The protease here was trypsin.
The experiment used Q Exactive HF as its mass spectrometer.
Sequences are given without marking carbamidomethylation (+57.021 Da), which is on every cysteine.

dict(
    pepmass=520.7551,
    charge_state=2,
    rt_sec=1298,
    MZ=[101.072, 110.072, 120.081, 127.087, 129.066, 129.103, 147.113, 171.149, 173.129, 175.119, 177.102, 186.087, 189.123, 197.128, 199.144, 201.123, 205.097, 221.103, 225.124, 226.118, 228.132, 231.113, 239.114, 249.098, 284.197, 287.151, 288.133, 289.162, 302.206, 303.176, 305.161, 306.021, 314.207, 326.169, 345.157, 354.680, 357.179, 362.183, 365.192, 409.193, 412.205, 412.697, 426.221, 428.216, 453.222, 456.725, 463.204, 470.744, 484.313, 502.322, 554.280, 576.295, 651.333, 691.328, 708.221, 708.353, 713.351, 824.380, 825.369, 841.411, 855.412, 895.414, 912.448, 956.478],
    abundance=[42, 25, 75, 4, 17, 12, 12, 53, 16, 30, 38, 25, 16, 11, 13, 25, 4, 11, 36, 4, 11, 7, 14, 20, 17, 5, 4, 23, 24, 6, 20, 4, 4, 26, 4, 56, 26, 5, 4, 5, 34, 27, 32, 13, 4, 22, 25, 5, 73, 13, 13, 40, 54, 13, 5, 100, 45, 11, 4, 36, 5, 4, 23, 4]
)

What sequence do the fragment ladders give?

The precursor ion at m/z 520.7551 carries charge 2+, so its neutral mass is 1039.496 Da.

y series, C-terminal end first, starting from the mass of water plus a proton (19.018):
y1 175.119: +156.101 = R
y2 289.162: +114.043 = N
y3 426.221: +137.059 = H
y4 554.280: +128.059 = Q
y5 651.333: +97.053 = P
y6 708.353: +57.020 = G
y8 912.448: +204.095 = a mass that would fit F + G
Step from the final y ion to the whole peptide (MH+): 128.05 = a mass that would fit Q, or A + G

b series from the N-terminal end, starting value H+ (1.007):
b ion 129.066: +128.059 = a mass that would fit Q, or A + G
b ion 186.087: +57.021 = G

Between the cleavages of b 186.087 and y 708.353, by the precursor mass: 147.07 = F

From these steps alone: <gap 128.059>GFGPQHNR.

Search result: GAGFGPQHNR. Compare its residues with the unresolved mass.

128.059 Da is GA, whose residues add up to 128.059.
Its calculated mass is 1039.495 Da, and the precursor gives 1039.496.

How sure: very strong
Peak assignments: 101.072 = a2 | 110.072 = Imm-H | 120.081 = Imm-F | 129.066 = b2 | 175.119 = y1 | 177.102 = internal-GF-CO | 186.087 = b3 | 205.097 = internal-GF | 226.118 = internal-PQ | 289.162 = y2 | 326.169 = y5^2 | 354.680 = y6^2 | 409.193 = y3-NH3 | 426.221 = y3 | 428.216 = y7^2 | 456.725 = y8^2 | 554.280 = y4 | 651.333 = y5 | 691.328 = y6-NH3 | 708.353 = y6 | 895.414 = y8-NH3 | 912.448 = y8